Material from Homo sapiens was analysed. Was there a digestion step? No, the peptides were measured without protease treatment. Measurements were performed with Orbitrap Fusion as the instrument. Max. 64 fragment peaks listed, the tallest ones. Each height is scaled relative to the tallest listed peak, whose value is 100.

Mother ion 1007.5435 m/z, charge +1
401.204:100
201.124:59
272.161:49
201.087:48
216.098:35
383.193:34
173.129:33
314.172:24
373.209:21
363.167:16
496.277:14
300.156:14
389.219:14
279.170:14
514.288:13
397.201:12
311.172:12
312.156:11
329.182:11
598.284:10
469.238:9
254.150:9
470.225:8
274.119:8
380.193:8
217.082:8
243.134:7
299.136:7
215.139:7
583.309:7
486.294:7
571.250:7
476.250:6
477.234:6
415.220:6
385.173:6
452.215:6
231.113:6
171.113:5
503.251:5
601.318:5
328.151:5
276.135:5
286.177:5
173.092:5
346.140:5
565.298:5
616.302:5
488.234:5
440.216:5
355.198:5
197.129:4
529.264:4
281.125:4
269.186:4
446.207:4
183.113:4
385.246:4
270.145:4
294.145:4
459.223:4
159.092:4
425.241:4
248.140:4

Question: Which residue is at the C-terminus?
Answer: It is leucine or isoleucine (L/I).

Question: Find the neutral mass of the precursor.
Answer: The neutral mass is 1006.536 Da, from (m/z − 1.00728) × 1.

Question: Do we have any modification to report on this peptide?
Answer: No modification to report.

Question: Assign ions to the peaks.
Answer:
279.170  y2 +FL
201.124  b2 +TV
272.161  b3 +A
401.204  b4 +E
514.288  b5 +I
601.318  b6 +S
389.219  y3-H2O
476.250  y4-H2O
477.234  y4-NH3
383.193  b4-H2O
496.277  b5-H2O
583.309  b6-H2O
173.129  a2
373.209  a4
486.294  a5
171.113  internal VA
173.092  internal AE-CO
201.087  internal AE
215.139  internal EI-CO
216.098  internal SQ
243.134  internal EI
248.140  internal QF-CO
276.135  internal QF
300.156  internal VAE
311.172  internal ISQ-H2O
314.172  internal AEI
329.182  internal ISQ
363.167  internal SQF

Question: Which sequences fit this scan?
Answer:
* TVAEISQFL: 99%

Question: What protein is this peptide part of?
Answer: ADP-ribosylation factor-like protein 5A (ARL5A, Q9Y689), residues 134 to 142.

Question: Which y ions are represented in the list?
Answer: y2.